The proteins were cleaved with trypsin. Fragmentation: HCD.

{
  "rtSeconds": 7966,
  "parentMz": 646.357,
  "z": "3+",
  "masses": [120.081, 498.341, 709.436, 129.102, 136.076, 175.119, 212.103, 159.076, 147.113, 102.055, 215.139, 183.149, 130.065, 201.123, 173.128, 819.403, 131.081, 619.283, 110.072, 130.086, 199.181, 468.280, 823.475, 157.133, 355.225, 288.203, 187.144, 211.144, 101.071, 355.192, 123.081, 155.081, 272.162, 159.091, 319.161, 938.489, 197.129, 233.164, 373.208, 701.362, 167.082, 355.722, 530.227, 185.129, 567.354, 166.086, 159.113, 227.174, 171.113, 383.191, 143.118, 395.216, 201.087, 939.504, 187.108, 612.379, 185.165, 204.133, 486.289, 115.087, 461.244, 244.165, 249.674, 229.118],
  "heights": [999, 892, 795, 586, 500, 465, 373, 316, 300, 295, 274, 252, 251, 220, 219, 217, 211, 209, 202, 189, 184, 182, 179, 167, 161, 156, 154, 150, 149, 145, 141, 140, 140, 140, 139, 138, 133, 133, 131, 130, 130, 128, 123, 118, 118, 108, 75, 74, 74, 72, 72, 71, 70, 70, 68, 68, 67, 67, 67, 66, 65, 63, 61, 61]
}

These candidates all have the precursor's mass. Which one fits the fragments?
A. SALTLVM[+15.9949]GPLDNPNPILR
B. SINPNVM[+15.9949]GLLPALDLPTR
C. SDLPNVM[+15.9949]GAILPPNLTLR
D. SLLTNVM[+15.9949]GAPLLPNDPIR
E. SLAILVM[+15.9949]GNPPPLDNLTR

Result: A, SALTLVM[+15.9949]GPLDNPNPILR. In terms of matched b and y ions, the counts are 13 for A, 2 for B, 2 for C, 3 for D and 3 for E.

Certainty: 99%
Interpreted peaks:
| m/z | ion |
|---|---|
| 131.08 | a2 |
| 159.08 | b2 |
| 175.12 | y1 |
| 244.17 | a3 |
| 249.67 | y4(2+) |
| 272.16 | b3 |
| 288.20 | y2 |
| 355.19 | b4-H2O |
| 355.23 | y6(2+) |
| 373.21 | b4 |
| 383.19 | int GPLD |
| 461.24 | y8-NH3(2+) |
| 468.28 | b5-H2O |
| 486.29 | b5 |
| 498.34 | y4 |
| 567.35 | b6-H2O |
| 612.38 | y5 |
| 709.44 | y6 |
| 823.48 | y7 |
| 938.49 | y8 |